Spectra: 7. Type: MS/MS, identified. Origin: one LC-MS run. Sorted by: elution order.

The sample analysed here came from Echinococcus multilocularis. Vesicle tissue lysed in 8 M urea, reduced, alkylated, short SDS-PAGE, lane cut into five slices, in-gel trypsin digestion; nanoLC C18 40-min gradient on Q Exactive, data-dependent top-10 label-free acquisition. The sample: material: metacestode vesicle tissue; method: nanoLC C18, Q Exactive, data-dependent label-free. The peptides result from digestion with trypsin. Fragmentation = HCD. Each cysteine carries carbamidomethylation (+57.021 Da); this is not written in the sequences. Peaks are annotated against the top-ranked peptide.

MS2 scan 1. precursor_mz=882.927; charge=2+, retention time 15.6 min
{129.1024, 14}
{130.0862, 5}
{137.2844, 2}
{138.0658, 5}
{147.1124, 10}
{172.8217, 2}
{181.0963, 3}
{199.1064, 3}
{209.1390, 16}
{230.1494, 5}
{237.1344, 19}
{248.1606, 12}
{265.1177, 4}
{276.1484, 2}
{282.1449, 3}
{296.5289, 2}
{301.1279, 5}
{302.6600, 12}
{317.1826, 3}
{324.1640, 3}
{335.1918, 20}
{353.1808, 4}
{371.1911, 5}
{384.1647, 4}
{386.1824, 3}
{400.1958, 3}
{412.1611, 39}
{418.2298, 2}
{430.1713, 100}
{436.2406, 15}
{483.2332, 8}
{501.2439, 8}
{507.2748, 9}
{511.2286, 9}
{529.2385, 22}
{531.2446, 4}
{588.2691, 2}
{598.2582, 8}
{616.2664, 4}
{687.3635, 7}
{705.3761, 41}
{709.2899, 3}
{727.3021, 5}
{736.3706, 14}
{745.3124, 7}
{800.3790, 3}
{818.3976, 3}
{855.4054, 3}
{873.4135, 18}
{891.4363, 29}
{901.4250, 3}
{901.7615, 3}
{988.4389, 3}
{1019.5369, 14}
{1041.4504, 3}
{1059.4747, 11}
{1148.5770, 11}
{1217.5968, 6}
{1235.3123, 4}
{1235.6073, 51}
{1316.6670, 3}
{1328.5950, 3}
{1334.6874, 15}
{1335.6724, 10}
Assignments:
- y1 +K, 147.11
- y2 +T, 248.16
- y3 +S, 335.19
- y4 +T, 436.24
- y5 +A, 507.27
- y7 +PT, 705.38
- y9 +GE, 891.44
- y10 +K, 1019.54
- y11 +E, 1148.58
- y12 +S, 1235.61
- y13 +V, 1334.69
- y14++ +H, 736.37
- b3 +EYH, 430.17
- b4 +V, 529.24
- b5 +S, 616.27
- b6 +E, 745.31
- b7 +K, 873.41
- b9 +GE, 1059.47
- b12 +PTA, 1328.60
- y1-H2O, 129.10
- y1-NH3, 130.09
- y2-H2O, 230.15
- y3-H2O, 317.18
- y4-H2O, 418.23
- y7-H2O, 687.36
- y12-H2O, 1217.60
- y13-H2O, 1316.67
- b3-H2O, 412.16
- b4-H2O, 511.23
- b5-H2O, 598.26
- b6-H2O, 727.30
- b7-H2O, 855.41
- b9-H2O, 1041.45
- b15-H2O++, 800.38
- a2, 265.12
- a4, 501.24
- internal-PT-H2O, 181.10
- internal-PT, 199.11
- internal-HV-CO, 209.14
- internal-HV, 237.13
- internal-YH, 301.13
- internal-HVS, 324.16
- internal-PTAT, 371.19
- internal-YHV, 400.20
Possible identities:
  EYHVSEKGEPTATSTK as its M+1 isotope 99%
Intensity explained: 88% | Backbone bonds with an ion: 12 of 15 | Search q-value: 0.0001 | Source protein: Phosphatase 2a inhibitor i2pp2a (EmuJ_000465500, A0A068XZ08) | Protein positions: 175-190

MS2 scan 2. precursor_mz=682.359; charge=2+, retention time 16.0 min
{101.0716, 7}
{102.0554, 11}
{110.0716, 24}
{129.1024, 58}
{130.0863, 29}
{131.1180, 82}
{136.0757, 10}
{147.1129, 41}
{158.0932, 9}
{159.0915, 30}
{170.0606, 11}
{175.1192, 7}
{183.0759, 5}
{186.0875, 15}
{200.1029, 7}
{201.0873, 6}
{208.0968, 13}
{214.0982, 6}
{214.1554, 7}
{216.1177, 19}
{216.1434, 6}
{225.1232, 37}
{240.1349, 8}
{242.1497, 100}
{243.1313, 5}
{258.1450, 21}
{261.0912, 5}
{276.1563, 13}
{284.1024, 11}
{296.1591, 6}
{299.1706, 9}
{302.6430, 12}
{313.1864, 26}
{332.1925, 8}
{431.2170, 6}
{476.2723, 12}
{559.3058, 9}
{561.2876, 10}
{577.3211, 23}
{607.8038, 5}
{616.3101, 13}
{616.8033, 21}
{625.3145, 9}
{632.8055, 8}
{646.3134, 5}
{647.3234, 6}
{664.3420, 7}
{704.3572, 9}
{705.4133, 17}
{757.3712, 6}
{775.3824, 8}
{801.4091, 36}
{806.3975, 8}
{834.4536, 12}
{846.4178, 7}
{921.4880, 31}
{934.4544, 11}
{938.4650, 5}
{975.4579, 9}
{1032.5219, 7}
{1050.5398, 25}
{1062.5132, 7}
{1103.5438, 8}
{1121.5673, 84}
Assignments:
- y1 +K, 147.11
- y2 +E, 276.16
- y4 +SL, 476.27
- y5 +T, 577.32
- y6 +K, 705.41
- y7 +E, 834.45
- y8 +S, 921.49
- y9 +E, 1050.54
- y10 +A, 1121.57
- y10++, 561.29
- y11++ +Q, 625.31
- b2 +LQ, 242.15
- b3 +A, 313.19
- y1-H2O, 129.10
- y1-NH3, 130.09
- y2-H2O, 258.15
- y5-H2O, 559.31
- y9-H2O, 1032.52
- y11-H2O++, 616.31
- y11-NH3++, 616.80
- b2-NH3, 225.12
- b3-NH3, 296.16
- a2, 214.16
- internal-AE-H2O, 183.08
- internal-QA, 200.10
- internal-AE, 201.09
- imm. Q, 101.07
- imm. E, 102.06
Possible identities:
  LQAESEKTSLEK as its M+1 isotope 99%
Intensity explained: 60% | Backbone bonds with an ion: 10 of 11 | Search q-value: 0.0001 | Source protein: Calcium binding mitochondrial carrier protein (EmuJ_001045600, A0A068YDT2) | Protein positions: 413-424

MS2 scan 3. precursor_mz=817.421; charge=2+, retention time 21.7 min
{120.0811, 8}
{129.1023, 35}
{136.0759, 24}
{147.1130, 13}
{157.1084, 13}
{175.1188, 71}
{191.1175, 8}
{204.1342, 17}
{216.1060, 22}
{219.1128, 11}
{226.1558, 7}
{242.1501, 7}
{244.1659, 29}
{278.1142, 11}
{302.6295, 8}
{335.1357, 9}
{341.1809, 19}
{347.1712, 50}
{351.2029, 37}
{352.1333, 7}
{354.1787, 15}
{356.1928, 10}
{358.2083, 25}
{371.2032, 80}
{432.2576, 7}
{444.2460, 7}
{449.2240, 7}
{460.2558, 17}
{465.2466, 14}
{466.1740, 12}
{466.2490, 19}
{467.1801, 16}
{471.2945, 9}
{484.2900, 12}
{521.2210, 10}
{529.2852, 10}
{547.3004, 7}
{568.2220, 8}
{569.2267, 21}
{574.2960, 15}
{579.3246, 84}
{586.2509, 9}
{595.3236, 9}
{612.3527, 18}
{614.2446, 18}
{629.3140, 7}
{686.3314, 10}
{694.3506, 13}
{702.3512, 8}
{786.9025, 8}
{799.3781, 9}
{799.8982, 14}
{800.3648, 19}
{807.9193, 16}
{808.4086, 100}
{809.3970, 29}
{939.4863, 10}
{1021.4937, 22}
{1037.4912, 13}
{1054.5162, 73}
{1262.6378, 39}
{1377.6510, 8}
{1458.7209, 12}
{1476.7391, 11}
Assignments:
- y1 +R, 175.12
- y3 +KE, 432.26
- y4 +F, 579.32
- y5 +D, 694.35
- y8 +PTE, 1021.49
- y10 +IQ, 1262.64
- y12 +VD, 1476.74
- b3 +RVD, 371.20
- b4 +I, 484.29
- b8, 939.49
- b9 +D, 1054.52
- b12 +FKE, 1458.72
- y1-H2O, 157.11
- b3-NH3, 354.18
- b5-NH3, 595.32
- b9-NH3, 1037.49
- p-H2O++, 807.92
- p-NH3++, 808.41
- internal-IQ, 242.15
- imm. F, 120.08
Possible identities:
  RVDIQPTEDFKER as its M+1 isotope 99%
Intensity explained: 48% | Backbone bonds with an ion: 8 of 12 | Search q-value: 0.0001 | Source protein: Glutamate dehydrogenase (A0A068Y8H1) | Protein positions: 448-460

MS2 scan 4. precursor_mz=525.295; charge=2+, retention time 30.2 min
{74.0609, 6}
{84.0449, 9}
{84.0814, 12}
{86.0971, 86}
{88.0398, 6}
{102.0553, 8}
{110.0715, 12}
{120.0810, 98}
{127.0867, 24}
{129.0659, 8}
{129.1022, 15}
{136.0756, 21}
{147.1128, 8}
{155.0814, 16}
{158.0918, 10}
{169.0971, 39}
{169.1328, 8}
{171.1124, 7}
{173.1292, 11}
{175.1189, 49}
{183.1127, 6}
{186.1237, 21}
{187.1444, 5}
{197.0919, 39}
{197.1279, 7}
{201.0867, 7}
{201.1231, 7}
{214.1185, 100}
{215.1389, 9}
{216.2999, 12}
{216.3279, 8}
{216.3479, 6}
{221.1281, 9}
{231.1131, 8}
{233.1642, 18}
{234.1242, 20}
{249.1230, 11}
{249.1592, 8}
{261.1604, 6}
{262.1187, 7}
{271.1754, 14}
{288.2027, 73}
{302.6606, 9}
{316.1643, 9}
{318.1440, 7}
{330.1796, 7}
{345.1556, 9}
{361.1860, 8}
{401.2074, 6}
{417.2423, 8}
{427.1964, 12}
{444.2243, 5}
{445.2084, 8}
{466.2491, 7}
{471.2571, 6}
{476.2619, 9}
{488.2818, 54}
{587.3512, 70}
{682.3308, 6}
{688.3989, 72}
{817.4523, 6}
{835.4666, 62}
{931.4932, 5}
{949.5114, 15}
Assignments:
- y1 +R, 175.12
- y2 +I, 288.20
- y3 +E, 417.24
- y4 +A, 488.28
- y5 +V, 587.35
- y6 +T, 688.40
- y7 +F, 835.47
- y8 +N, 949.51
- b2 +VN, 214.12
- b3 +F, 361.19
- y1-NH3, 158.09
- y2-NH3, 271.18
- y4-NH3, 471.26
- y7-H2O, 817.45
- y8-H2O, 931.49
- y8-H2O++, 466.25
- b2-NH3, 197.09
- b4-H2O, 444.22
- b4-NH3, 445.21
- a2, 186.12
- internal-VA, 171.11
- internal-TV-CO, 173.13
- internal-TV-H2O, 183.11
- internal-AE, 201.09
- internal-TV, 201.12
- internal-FT-CO, 221.13
- internal-FT-H2O, 231.11
- internal-NF-CO, 234.12
- internal-FT, 249.12
- internal-NF, 262.12
- imm. T, 74.06
- imm. E-H2O, 84.04
- imm. L/I, 86.10
- imm. E, 102.06
- imm. F, 120.08
Possible identities:
  VNFTVAEIR as its M+1 isotope 99%
Intensity explained: 74% | Backbone bonds with an ion: 8 of 8 | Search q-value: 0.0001 | Source protein: Elongation factor 2 (EmuJ_000865300, A0A068Y960) | Protein positions: 2-10

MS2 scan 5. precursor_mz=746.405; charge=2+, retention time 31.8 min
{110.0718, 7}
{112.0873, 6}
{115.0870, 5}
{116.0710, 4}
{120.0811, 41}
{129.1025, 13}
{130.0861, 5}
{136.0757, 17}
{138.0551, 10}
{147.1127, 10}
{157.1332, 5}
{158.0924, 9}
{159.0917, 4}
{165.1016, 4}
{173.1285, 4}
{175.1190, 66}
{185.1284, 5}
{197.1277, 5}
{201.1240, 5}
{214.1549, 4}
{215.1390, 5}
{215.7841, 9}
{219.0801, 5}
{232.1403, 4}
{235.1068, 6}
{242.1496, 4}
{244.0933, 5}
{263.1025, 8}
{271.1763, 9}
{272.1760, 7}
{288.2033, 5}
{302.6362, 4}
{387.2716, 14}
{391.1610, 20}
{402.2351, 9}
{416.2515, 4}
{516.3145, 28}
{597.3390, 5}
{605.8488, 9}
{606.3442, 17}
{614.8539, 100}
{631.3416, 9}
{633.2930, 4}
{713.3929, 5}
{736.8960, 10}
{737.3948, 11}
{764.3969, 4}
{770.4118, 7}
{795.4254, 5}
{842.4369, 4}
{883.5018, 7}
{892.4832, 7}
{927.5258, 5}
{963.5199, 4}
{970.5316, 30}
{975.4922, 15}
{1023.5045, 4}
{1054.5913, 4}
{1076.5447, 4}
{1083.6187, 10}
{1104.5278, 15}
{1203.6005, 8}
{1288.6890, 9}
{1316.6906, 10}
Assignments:
- y1 +R, 175.12
- y2 +L, 288.20
- y3 +V, 387.27
- y4 +E, 516.31
- y5 +D, 631.34
- y10++, 614.85
- b2 +FD, 263.10
- b3 +Q, 391.16
- b8, 975.49
- b9 +E, 1104.53
- b10 +V, 1203.60
- b11 +L, 1316.69
- y1-NH3, 158.09
- y2-NH3, 271.18
- y6-NH3, 770.41
- y7-NH3, 883.50
- y8-NH3, 970.53
- y9-NH3, 1083.62
- y10-H2O++, 605.85
- y10-NH3++, 606.34
- a2, 235.11
- a9, 1076.54
- a11, 1288.69
- p-H2O++, 736.90
- p-NH3++, 737.39
- internal-LS-CO, 173.13
- internal-LS, 201.12
- internal-QL-CO, 214.15
- internal-QL, 242.15
- internal-DQ, 244.09
- imm. R-NH3, 112.09
- imm. F, 120.08
Possible identities:
  FDQLSLRDEVLR as its M+1 isotope 99%
Intensity explained: 72% | Backbone bonds with an ion: 7 of 11 | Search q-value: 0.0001 | Source protein: RNA helicase (EmuJ_000150000, A0A087VZF6) | Protein positions: 36-47

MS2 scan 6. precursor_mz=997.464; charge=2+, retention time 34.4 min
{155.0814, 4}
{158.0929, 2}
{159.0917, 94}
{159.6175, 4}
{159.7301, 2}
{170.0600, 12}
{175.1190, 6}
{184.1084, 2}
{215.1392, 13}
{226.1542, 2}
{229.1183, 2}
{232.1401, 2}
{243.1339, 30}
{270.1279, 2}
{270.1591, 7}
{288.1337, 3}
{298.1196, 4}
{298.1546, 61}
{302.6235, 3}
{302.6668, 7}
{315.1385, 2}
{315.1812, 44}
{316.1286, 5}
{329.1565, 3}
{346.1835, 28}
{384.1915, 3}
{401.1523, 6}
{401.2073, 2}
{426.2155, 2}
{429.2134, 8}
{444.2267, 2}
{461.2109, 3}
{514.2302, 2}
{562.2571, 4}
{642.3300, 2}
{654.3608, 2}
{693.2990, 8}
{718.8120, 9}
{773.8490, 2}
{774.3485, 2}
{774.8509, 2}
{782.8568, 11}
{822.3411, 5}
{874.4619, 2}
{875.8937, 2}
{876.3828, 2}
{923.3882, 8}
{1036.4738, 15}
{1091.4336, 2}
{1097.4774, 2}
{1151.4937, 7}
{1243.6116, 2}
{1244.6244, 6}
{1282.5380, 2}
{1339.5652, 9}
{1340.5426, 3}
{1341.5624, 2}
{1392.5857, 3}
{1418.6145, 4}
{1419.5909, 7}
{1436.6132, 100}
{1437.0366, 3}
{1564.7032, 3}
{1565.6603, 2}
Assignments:
- y1 +R, 175.12
- y2 +G, 232.14
- y3 +N, 346.18
- y4 +D, 461.21
- y5 +T, 562.26
- y6 +M, 693.30
- y7 +E, 822.34
- y8 +T, 923.39
- y9 +L, 1036.47
- y10 +D, 1151.49
- y11 +M, 1282.54
- y12 +G, 1339.57
- y13 +P, 1436.61
- y13++, 718.81
- y14 +K, 1564.70
- y14++, 782.86
- y15++ +W, 875.89
- b2 +IE, 243.13
- b3 +W, 429.21
- b5 +KP, 654.36
- y1-NH3, 158.09
- y3-NH3, 329.16
- y13-H2O, 1418.61
- y13-NH3, 1419.59
- y14-H2O++, 773.85
- y14-NH3++, 774.35
- a2, 215.14
- internal-PG, 155.08
- internal-KP, 226.15
- internal-DL, 229.12
- internal-EW-CO, 288.13
- internal-EW-H2O, 298.12
- internal-WK, 315.18
- internal-EW, 316.13
- internal-PGMD, 401.15
- internal-EWK-H2O, 426.22
- internal-EWK, 444.23
- internal-PGMDL, 514.23
- imm. W, 159.09
- y14-NH3++ 13C, 774.85
Possible identities:
  IEWKPGMDLTEMTDNGR as its M+1 isotope 99%
Intensity explained: 78% | Backbone bonds with an ion: 15 of 16 | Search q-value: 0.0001 | Source protein: Phosphatase 2a inhibitor i2pp2a (EmuJ_000465500, A0A068XZ08) | Protein positions: 191-207

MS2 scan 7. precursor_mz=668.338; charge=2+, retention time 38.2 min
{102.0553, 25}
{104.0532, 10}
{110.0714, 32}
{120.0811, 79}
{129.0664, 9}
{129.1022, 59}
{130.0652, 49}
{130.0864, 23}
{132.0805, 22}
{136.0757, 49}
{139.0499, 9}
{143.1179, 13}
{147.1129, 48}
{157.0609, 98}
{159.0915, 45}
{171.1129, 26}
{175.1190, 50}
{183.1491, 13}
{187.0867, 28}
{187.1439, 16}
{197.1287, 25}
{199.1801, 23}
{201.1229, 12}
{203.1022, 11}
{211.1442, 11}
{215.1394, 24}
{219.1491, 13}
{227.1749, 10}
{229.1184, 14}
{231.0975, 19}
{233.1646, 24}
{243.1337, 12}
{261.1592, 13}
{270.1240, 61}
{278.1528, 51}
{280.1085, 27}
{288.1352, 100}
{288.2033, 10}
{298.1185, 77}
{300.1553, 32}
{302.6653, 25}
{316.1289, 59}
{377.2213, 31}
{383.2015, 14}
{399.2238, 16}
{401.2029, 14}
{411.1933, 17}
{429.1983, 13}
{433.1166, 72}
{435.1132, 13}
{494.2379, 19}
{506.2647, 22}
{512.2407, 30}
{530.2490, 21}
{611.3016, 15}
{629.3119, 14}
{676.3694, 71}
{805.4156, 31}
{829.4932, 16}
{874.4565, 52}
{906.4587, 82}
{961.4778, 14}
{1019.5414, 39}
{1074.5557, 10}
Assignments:
- y1 +K, 147.11
- y2 +M, 278.15
- y3 +V, 377.22
- y4 +E, 506.26
- y6 +GL, 676.37
- y7 +E, 805.42
- y8 +T, 906.46
- y9 +I, 1019.54
- b2 +EW, 316.13
- y1-H2O, 129.10
- y1-NH3, 130.09
- b2-H2O, 298.12
- a1, 102.06
- a2, 288.14
- internal-EGL, 300.16
- internal-GLEV, 399.22
- internal-ITEG, 401.20
- internal-EGLE, 429.20
- imm. M, 104.05
- imm. W, 159.09
Possible identities:
  EWITEGLEVMK as its M+1 isotope 99%
Intensity explained: 43% | Backbone bonds with an ion: 8 of 10 | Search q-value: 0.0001 | Source protein: Regulator of microtubule dynamics protein 1 (EmuJ_000907600, A0A068Y9G2) | Protein positions: 64-74